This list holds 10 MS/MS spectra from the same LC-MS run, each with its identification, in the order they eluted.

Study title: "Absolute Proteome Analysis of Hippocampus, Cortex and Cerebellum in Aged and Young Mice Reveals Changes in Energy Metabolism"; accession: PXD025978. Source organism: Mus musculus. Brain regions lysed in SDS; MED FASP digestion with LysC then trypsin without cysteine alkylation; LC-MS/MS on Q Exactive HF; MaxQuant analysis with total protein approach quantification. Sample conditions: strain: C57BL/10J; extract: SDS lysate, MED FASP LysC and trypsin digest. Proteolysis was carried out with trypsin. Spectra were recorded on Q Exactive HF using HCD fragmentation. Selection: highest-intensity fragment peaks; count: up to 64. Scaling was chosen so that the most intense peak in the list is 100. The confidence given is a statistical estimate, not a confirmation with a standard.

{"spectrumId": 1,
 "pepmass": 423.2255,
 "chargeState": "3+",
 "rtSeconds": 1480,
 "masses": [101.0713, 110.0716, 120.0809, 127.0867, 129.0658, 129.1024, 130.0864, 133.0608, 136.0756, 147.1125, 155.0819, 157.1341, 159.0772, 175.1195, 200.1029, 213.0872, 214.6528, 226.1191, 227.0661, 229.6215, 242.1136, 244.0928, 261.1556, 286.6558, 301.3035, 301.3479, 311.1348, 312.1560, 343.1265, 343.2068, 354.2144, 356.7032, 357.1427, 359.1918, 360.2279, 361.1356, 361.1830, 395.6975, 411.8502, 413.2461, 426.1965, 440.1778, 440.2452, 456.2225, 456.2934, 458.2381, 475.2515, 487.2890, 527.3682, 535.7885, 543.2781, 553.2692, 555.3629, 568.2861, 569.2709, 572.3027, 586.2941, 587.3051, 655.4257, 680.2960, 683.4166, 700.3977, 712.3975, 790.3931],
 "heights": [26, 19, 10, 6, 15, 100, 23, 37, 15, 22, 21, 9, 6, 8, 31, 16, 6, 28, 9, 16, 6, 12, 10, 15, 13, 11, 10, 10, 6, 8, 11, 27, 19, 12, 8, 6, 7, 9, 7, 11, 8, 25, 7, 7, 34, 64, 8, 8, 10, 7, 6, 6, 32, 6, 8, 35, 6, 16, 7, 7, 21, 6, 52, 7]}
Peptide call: DQGAALPQKPDK, probability 0.99
Peak annotations:
| m/z | ion |
|---|---|
| 101.0713 | immonium Q |
| 129.1024 | y1-H2O |
| 130.0864 | y1-NH3 |
| 147.1125 | y1 |
| 227.0661 | b2-NH3 |
| 244.0928 | b2 |
| 356.7032 | y6 2+ |
| 359.1918 | y3 |
| 413.2461 | y7 2+ |
| 440.2452 | y8-NH3 2+ |
| 487.2890 | y4 |
| 712.3975 | y6 |

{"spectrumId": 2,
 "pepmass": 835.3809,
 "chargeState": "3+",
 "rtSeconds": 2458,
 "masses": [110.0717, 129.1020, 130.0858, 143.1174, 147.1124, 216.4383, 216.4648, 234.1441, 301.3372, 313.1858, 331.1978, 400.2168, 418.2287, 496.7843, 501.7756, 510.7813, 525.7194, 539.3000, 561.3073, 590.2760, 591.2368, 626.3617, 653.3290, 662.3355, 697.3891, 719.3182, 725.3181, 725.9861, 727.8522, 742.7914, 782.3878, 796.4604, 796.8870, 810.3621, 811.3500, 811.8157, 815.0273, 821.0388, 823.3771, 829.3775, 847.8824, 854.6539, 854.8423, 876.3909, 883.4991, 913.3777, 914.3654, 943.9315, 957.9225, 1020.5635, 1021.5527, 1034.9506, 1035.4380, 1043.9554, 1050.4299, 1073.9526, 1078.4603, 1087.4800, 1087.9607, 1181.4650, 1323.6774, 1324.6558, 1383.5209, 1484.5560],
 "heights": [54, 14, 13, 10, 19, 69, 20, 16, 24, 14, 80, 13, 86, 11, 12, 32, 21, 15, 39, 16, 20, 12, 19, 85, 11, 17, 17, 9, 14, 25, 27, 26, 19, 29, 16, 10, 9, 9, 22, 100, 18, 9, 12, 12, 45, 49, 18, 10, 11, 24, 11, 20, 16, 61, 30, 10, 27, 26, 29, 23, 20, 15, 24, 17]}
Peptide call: AVGRLEAVSHTSDMHCGYGDSPSK, probability 0.99
Peak annotations:
| m/z | ion |
|---|---|
| 110.0717 | immonium H |
| 129.1020 | y1-H2O |
| 130.0858 | y1-NH3 |
| 143.1174 | a2 |
| 147.1124 | y1 |
| 234.1441 | y2 |
| 313.1858 | y3-H2O |
| 331.1978 | y3 |
| 400.2168 | y4-H2O |
| 418.2287 | y4 |
| 501.7756 | b10-H2O 2+ |
| 510.7813 | b10 2+ |
| 525.7194 | y10 2+ |
| 561.3073 | b11 2+ |
| 590.2760 | y6 |
| 591.2368 | y11 2+ |
| 626.3617 | b6 |
| 653.3290 | b13-H2O 2+ |
| 662.3355 | b13 2+ |
| 697.3891 | b7 |
| 727.8522 | b14 2+ |
| 742.7914 | y14 2+ |
| 796.4604 | b8 |
| 810.3621 | y8 |
| 829.3775 | parent-H2O 3+ |
| 847.8824 | b16 2+ |
| 854.8423 | y16 2+ |
| 876.3909 | b17 2+ |
| 883.4991 | b9 |
| 913.3777 | y9 |
| 957.9225 | b18 2+ |
| 1020.5635 | b10 |
| 1034.9506 | b20-H2O 2+ |
| 1035.4380 | b20-NH3 2+ |
| 1043.9554 | b20 2+ |
| 1050.4299 | y10 |
| 1078.4603 | b21-H2O 2+ |
| 1087.4800 | b21 2+ |
| 1181.4650 | y11 |
| 1323.6774 | b13 |
| 1383.5209 | y13 |
| 1484.5560 | y14 |

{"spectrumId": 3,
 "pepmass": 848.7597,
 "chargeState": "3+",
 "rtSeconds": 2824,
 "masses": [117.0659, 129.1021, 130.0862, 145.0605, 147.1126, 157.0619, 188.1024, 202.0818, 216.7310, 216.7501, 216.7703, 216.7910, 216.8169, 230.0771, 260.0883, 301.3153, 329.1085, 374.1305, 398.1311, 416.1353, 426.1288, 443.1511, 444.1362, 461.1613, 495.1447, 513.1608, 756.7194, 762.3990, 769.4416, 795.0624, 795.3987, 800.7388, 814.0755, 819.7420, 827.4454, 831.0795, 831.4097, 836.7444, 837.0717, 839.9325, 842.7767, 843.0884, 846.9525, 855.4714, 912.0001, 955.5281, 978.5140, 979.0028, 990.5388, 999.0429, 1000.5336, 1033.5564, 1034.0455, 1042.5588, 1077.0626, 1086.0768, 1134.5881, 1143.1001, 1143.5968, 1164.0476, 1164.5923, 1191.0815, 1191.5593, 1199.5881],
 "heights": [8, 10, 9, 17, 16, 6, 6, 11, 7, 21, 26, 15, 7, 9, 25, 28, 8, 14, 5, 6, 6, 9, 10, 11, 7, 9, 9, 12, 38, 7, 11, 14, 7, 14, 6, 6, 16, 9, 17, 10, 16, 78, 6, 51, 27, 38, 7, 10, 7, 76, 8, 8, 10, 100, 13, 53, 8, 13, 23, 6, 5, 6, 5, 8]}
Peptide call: SGDNSSSSLGDVVTGTRRPTPPASAK, probability 0.90
Peak annotations:
| m/z | ion |
|---|---|
| 117.0659 | a2 |
| 129.1021 | y1-H2O |
| 130.0862 | y1-NH3 |
| 145.0605 | b2 |
| 147.1126 | y1 |
| 202.0818 | int NS |
| 230.0771 | int DN |
| 260.0883 | b3 |
| 374.1305 | b4 |
| 443.1511 | b5-H2O |
| 444.1362 | b5-NH3 |
| 461.1613 | b5 |
| 762.3990 | y23 3+ |
| 769.4416 | y15 2+ |
| 800.7388 | y24 3+ |
| 843.0884 | parent-NH3 3+ |
| 846.9525 | y17-NH3 2+ |
| 855.4714 | y17 2+ |
| 912.0001 | y18 2+ |
| 955.5281 | y19 2+ |
| 990.5388 | y20-NH3 2+ |
| 999.0429 | y20 2+ |
| 1033.5564 | y21-H2O 2+ |
| 1034.0455 | y21-NH3 2+ |
| 1042.5588 | y21 2+ |
| 1077.0626 | y22-H2O 2+ |
| 1086.0768 | y22 2+ |
| 1134.5881 | y23-NH3 2+ |
| 1143.1001 | y23 2+ |
| 1143.5968 | y23 2+ M+1 |
| 1191.0815 | b25-NH3 2+ |
| 1199.5881 | b25 2+ |

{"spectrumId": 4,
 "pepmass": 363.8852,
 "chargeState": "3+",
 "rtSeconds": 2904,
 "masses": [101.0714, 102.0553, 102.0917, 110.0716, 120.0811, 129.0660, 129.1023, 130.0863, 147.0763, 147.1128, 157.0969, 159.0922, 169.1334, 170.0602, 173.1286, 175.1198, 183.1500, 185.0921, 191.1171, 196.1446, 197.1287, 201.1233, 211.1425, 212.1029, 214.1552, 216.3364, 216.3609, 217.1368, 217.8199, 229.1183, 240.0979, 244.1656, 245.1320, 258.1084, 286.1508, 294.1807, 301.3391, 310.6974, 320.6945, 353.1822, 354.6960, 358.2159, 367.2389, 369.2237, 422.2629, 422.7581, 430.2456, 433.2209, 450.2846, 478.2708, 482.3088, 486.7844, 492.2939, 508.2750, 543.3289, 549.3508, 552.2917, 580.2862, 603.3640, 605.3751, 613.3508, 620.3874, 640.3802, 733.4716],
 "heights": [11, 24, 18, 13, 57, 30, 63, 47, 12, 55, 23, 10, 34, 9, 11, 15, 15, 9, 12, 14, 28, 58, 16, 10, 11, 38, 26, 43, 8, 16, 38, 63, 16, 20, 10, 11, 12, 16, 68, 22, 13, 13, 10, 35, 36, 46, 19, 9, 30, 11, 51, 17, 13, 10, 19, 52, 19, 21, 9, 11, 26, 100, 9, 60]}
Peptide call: VEQLAVRFK, probability 0.99
Peak annotations:
| m/z | ion |
|---|---|
| 101.0714 | immonium Q |
| 102.0553 | immonium E |
| 120.0811 | immonium F |
| 129.1023 | y1-H2O |
| 130.0863 | y1-NH3 |
| 147.1128 | y1 |
| 201.1233 | a2 |
| 229.1183 | b2 |
| 294.1807 | y2 |
| 310.6974 | y5 2+ |
| 367.2389 | y6 2+ |
| 422.7581 | y7-NH3 2+ |
| 450.2846 | y3 |
| 486.7844 | y8-H2O 2+ |
| 549.3508 | y4 |
| 603.3640 | y5-NH3 |
| 620.3874 | y5 |
| 733.4716 | y6 |

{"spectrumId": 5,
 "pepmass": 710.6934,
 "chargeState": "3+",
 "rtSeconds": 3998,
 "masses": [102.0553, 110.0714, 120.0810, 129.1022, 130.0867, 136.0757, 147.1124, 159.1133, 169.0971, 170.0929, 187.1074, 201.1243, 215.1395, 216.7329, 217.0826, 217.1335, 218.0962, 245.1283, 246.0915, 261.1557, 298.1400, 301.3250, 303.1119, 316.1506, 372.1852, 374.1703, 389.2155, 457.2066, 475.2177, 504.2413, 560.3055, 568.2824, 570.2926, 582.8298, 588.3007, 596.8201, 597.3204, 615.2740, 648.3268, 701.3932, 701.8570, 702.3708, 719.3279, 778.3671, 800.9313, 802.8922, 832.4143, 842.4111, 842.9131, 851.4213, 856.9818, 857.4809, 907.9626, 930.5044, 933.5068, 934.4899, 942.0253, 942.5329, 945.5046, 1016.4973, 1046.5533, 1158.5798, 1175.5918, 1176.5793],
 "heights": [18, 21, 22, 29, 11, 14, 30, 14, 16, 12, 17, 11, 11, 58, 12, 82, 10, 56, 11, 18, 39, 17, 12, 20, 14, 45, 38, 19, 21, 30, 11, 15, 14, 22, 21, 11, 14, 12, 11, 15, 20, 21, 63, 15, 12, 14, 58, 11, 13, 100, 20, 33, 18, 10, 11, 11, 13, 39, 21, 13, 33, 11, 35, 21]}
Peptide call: VSELPSDFQQRVSLHMEK, probability 0.90
Peak annotations:
| m/z | ion |
|---|---|
| 102.0553 | immonium E |
| 110.0714 | immonium H |
| 120.0810 | immonium F |
| 129.1022 | y1-H2O |
| 130.0867 | y1-NH3 |
| 147.1124 | y1 |
| 159.1133 | a2 |
| 169.0971 | b2-H2O |
| 187.1074 | b2 |
| 298.1400 | b3-H2O |
| 316.1506 | b3 |
| 802.8922 | y13 2+ |
| 842.4111 | y14-H2O 2+ |
| 842.9131 | y14-NH3 2+ |
| 851.4213 | y14 2+ |
| 907.9626 | y15 2+ |

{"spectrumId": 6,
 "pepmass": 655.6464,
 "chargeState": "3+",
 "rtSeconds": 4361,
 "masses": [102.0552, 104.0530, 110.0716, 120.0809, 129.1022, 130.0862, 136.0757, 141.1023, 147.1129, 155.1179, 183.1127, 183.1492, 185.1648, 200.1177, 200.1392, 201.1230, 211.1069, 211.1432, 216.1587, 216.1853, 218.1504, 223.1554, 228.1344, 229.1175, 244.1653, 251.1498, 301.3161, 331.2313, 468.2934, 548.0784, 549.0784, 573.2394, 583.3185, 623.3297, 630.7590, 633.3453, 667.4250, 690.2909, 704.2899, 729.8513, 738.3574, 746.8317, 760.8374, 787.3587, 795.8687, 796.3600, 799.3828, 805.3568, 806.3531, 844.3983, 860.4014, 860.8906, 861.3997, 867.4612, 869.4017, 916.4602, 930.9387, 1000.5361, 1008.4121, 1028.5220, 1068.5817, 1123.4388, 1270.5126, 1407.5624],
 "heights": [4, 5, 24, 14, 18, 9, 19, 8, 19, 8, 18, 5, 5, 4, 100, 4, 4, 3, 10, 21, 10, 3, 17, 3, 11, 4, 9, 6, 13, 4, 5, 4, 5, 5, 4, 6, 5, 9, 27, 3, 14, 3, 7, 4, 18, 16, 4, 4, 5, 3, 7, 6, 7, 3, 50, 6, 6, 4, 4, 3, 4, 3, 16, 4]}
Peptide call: NIFDYCRENNIDHIAK, probability 0.99
Peak annotations:
| m/z | ion |
|---|---|
| 102.0552 | immonium E |
| 110.0716 | immonium H |
| 120.0809 | immonium F |
| 129.1022 | y1-H2O |
| 130.0862 | y1-NH3 |
| 136.0757 | immonium Y |
| 147.1129 | y1 |
| 200.1392 | a2 |
| 201.1230 | y2-NH3 |
| 211.1069 | b2-NH3 |
| 218.1504 | y2 |
| 223.1554 | int HI-CO |
| 228.1344 | b2 |
| 229.1175 | int ID |
| 251.1498 | int HI |
| 331.2313 | y3 |
| 468.2934 | y4 |
| 583.3185 | y5 |
| 729.8513 | y12-NH3 2+ |
| 738.3574 | y12 2+ |
| 787.3587 | y13-NH3 2+ |
| 795.8687 | y13 2+ |
| 860.4014 | y14-H2O 2+ |
| 860.8906 | y14-NH3 2+ |
| 861.3997 | y14-NH3 2+ M+1 |
| 869.4017 | y14 2+ |

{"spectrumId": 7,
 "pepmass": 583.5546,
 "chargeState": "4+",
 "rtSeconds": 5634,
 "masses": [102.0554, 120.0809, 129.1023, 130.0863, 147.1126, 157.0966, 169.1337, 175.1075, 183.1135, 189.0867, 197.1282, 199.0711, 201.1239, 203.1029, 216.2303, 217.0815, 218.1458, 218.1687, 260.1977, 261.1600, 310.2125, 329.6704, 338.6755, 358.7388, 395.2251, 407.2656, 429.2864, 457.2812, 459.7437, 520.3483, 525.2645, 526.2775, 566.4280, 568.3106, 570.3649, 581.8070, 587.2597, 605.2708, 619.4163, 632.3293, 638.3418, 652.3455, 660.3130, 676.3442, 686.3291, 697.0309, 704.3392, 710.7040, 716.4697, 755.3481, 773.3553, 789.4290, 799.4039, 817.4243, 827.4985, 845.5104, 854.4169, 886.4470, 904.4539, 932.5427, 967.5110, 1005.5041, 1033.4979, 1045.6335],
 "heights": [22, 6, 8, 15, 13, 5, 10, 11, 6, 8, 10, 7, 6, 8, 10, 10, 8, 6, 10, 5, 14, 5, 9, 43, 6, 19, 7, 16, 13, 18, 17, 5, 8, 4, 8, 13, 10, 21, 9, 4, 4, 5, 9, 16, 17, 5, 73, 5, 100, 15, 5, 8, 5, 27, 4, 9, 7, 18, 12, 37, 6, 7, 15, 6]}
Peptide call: TTPDGRLLHEMILVCDAYRK, probability 0.90
Peak annotations:
| m/z | ion |
|---|---|
| 102.0554 | immonium E |
| 129.1023 | y1-H2O |
| 130.0863 | y1-NH3 |
| 147.1126 | y1 |
| 175.1075 | a2 |
| 203.1029 | b2 |
| 652.3455 | y5 |
| 755.3481 | y6 |
| 854.4169 | y7 |
| 967.5110 | y8 |

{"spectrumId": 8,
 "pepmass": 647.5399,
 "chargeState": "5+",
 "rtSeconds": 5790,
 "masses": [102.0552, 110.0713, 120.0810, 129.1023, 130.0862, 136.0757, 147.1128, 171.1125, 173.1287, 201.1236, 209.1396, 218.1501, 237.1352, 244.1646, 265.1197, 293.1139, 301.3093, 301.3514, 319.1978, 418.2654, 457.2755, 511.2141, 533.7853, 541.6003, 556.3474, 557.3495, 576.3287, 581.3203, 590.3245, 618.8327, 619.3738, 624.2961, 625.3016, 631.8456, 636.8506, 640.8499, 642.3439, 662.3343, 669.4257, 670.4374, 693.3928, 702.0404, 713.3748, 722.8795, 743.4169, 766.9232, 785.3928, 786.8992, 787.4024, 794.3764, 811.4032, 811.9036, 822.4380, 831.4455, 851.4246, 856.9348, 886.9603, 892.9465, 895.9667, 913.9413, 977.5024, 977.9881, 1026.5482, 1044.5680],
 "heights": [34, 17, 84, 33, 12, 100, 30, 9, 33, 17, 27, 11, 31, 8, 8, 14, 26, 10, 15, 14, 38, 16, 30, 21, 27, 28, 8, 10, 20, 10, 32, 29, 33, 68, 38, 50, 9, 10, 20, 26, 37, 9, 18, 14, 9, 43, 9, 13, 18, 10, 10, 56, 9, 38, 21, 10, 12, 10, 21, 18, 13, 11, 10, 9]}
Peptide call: HVTLVRESGSLTYEEFLGRVAELNDVTAK, probability 0.90
Peak annotations:
| m/z | ion |
|---|---|
| 102.0552 | immonium E |
| 110.0713 | immonium H |
| 120.0810 | immonium F |
| 129.1023 | y1-H2O |
| 130.0862 | y1-NH3 |
| 136.0757 | immonium Y |
| 147.1128 | y1 |
| 171.1125 | int LG |
| 201.1236 | y2-NH3 |
| 209.1396 | a2 |
| 218.1501 | y2 |
| 237.1352 | b2 |
| 265.1197 | int TY |
| 293.1139 | int YE |
| 319.1978 | y3 |
| 418.2654 | y4 |
| 533.7853 | b10 2+ |
| 581.3203 | b11-H2O 2+ |
| 590.3245 | b11 2+ |
| 631.8456 | b12-H2O 2+ |
| 636.8506 | y12 2+ |
| 640.8499 | b12 2+ |
| 693.3928 | y13 2+ |
| 713.3748 | b13-H2O 2+ |
| 766.9232 | y14 2+ |
| 786.8992 | b14 2+ |
| 787.4024 | b14 2+ M+1 |
| 822.4380 | y15-H2O 2+ |
| 831.4455 | y15 2+ |
| 851.4246 | b15 2+ |
| 886.9603 | y16-H2O 2+ |
| 895.9667 | y16 2+ |
| 977.5024 | y17 2+ |

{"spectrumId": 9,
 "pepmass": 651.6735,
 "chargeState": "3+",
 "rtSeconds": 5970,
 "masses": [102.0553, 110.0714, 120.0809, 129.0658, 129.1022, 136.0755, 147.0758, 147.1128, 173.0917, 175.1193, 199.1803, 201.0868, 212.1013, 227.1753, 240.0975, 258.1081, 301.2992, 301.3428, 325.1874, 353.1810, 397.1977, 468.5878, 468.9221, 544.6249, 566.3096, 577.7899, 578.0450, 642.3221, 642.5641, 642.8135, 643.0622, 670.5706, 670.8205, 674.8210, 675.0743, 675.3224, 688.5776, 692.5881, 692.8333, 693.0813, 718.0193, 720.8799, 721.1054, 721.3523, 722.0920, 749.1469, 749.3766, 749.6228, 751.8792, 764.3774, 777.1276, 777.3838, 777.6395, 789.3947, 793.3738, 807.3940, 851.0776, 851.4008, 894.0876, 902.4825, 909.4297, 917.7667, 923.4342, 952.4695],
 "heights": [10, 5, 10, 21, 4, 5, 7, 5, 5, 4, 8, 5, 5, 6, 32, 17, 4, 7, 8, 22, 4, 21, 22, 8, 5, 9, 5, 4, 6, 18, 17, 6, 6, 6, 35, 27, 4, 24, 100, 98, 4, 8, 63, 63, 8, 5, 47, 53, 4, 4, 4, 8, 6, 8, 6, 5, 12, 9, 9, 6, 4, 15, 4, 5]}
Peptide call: HAFPLSNGQVLFAFNYK, probability 0.90
Peak annotations:
| m/z | ion |
|---|---|
| 110.0714 | immonium H |
| 120.0809 | immonium F |
| 129.1022 | y1-H2O |
| 136.0755 | immonium Y |
| 147.0758 | y2-NH3 2+ |
| 147.1128 | y1 |
| 566.3096 | b5 |
| 642.3221 | y5 |
| 749.3766 | b7-H2O |
| 789.3947 | y6 |
| 807.3940 | b8-NH3 |
| 902.4825 | y7 |
| 952.4695 | b9 |

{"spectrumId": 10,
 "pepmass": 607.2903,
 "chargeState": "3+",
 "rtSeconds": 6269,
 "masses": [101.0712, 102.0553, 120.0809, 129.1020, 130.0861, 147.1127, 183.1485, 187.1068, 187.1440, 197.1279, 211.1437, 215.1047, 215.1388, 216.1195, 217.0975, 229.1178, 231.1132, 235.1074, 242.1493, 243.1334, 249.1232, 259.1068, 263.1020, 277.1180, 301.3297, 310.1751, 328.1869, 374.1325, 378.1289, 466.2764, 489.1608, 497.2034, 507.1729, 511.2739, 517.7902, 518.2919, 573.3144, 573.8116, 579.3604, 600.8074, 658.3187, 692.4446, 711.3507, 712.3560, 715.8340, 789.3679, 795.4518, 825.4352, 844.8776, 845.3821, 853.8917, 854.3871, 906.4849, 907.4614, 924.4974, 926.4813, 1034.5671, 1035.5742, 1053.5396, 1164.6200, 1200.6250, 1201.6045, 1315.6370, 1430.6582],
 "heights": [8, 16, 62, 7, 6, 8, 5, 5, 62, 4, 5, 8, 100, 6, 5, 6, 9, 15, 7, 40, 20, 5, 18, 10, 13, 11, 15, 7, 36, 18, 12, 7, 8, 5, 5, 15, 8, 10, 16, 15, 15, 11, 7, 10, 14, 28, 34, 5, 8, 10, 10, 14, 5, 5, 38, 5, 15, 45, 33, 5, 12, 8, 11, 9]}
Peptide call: IEFDDFEECLLRYK, probability 0.99
Peak annotations:
| m/z | ion |
|---|---|
| 102.0553 | immonium E |
| 120.0809 | immonium F |
| 129.1020 | y1-H2O |
| 130.0861 | y1-NH3 |
| 147.1127 | y1 |
| 215.1388 | a2 |
| 235.1074 | int FD-CO |
| 243.1334 | b2 |
| 249.1232 | int EF-CO |
| 259.1068 | int EF-H2O |
| 263.1020 | int FD |
| 277.1180 | int EF |
| 310.1751 | y2 |
| 378.1289 | int FDD |
| 466.2764 | y3 |
| 507.1729 | int EFDD |
| 579.3604 | y4 |
| 600.8074 | y9 2+ |
| 658.3187 | y10 2+ |
| 692.4446 | y5 |
| 715.8340 | y11 2+ |
| 789.3679 | y12 2+ |
| 795.4518 | y6 |
| 844.8776 | y13-H2O 2+ |
| 845.3821 | y13-NH3 2+ |
| 853.8917 | y13 2+ |
| 854.3871 | y13 2+ M+1 |
| 906.4849 | y7-H2O |
| 907.4614 | y7-NH3 |
| 924.4974 | y7 |
| 1053.5396 | y8 |
| 1315.6370 | y10 |
| 1430.6582 | y11 |